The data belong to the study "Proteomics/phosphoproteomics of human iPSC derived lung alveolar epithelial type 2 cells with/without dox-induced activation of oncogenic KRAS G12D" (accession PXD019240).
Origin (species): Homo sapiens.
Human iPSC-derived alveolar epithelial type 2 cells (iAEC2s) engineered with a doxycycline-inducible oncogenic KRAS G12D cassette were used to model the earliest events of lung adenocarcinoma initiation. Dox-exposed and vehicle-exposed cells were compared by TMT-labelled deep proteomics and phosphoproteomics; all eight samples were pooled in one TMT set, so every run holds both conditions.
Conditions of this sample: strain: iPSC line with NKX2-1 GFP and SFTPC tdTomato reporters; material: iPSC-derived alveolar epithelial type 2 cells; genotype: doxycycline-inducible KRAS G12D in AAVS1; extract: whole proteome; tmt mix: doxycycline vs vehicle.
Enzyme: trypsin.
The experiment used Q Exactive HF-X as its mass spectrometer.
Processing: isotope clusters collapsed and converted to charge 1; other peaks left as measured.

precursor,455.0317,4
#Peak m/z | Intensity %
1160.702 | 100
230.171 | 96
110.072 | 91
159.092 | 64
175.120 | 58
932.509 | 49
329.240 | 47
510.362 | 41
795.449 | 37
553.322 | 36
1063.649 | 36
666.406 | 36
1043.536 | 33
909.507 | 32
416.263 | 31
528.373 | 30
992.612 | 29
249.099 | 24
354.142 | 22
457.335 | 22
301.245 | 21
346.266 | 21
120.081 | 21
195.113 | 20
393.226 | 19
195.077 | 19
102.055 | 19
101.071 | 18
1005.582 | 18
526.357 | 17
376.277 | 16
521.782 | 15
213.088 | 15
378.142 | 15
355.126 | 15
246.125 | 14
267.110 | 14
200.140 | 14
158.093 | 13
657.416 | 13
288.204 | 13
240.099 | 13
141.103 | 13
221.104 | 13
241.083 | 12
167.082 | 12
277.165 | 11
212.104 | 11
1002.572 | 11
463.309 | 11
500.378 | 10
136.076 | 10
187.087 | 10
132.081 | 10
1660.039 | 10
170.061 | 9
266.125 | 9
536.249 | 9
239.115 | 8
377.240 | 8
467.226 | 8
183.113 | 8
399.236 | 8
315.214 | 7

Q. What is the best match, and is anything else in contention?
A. VK(+229.16)AEPAK(+229.16)IEAFR (very high)

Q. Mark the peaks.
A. 102.055 (immonium E) | 120.081 (immonium F) | 158.093 (y1-NH3) | 175.120 (y1) | 230.171 (whole tag) | 393.226 (y3) | 457.335 (b2) | 500.378 (a3) | 510.362 (b3-H2O) | 526.357 (int. PAK(+229.16)) | 528.373 (b3) | 657.416 (b4) | 992.612 (y6) | 1063.649 (y7) | 1160.702 (y8)

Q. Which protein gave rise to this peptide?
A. Phosphoglycerate kinase 1 (PGK1, P00558), residues 140 to 151.

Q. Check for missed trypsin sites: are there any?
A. 2 altogether: after K2 and K7.